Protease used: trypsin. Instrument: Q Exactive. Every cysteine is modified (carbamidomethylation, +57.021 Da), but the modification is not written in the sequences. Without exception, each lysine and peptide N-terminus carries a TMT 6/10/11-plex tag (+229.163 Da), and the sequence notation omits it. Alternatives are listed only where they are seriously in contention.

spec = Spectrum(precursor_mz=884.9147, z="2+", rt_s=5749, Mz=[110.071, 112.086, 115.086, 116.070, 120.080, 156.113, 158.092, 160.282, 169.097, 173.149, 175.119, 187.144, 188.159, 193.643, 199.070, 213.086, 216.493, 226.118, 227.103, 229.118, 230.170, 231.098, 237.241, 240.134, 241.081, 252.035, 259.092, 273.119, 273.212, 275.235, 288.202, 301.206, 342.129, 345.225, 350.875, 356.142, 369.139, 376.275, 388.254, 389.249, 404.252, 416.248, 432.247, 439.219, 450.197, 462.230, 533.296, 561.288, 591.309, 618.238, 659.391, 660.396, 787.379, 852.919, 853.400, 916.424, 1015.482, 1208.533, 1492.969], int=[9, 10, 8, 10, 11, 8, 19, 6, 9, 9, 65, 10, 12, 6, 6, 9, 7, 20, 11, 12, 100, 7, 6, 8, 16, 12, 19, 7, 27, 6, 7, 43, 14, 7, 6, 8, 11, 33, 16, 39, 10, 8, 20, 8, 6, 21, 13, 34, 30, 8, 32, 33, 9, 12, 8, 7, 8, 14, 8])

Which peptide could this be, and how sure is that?
AMEPEEFDSDTLR
Reliability: 99%

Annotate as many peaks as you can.
112.086 imm(R-NH3)
120.080 imm(F)
158.092 y1-NH3
175.119 y1
230.170 cleaved tag
273.212 a1
288.202 y2
301.206 b1
356.142 int. EPE
389.249 y3
404.252 a2
432.247 b2
533.296 a3
561.288 b3
591.309 y5
618.238 int. PEEFD
787.379 b5
853.400 y7
916.424 b6
1208.533 y10